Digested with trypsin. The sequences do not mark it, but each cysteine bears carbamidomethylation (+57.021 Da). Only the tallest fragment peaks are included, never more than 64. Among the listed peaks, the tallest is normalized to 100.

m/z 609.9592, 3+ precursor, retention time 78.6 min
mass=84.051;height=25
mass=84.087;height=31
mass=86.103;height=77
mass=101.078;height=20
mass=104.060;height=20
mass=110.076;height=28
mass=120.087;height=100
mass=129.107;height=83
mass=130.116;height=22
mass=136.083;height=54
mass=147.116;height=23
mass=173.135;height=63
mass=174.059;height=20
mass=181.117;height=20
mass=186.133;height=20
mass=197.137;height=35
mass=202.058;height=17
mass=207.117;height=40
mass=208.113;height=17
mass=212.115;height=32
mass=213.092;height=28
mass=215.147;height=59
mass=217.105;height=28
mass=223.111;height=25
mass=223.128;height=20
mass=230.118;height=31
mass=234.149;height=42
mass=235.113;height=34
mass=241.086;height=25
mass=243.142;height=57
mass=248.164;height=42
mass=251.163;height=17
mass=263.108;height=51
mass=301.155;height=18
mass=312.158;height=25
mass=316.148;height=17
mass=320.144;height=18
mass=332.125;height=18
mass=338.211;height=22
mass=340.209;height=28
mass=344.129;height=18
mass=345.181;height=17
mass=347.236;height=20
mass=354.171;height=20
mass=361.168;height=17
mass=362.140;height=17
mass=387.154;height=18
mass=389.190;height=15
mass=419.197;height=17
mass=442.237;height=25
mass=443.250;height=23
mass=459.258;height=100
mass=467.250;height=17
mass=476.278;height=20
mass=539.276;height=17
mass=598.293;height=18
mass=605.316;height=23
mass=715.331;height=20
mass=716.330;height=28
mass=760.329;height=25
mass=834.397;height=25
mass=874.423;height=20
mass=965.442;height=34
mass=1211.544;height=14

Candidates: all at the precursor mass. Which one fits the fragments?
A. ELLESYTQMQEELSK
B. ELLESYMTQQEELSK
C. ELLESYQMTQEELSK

C
The number of matched b and y ions is 6 for A, 6 for B and 8 for C.

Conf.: confident, 99%
Assigned peaks:
- 129.107: y1-H2O
- 147.116: y1
- 215.147: a2
- 230.118: y4-NH3++
- 234.149: y2
- 243.142: b2
- 338.211: b3-H2O
- 347.236: y3
- 387.154: internal-QEE
- 443.250: internal-LLES
- 459.258: y4-NH3
- 467.250: b4-H2O
- 476.278: y4
- 605.316: y5
- 716.330: y6-NH3
- 834.397: y7
- 965.442: y8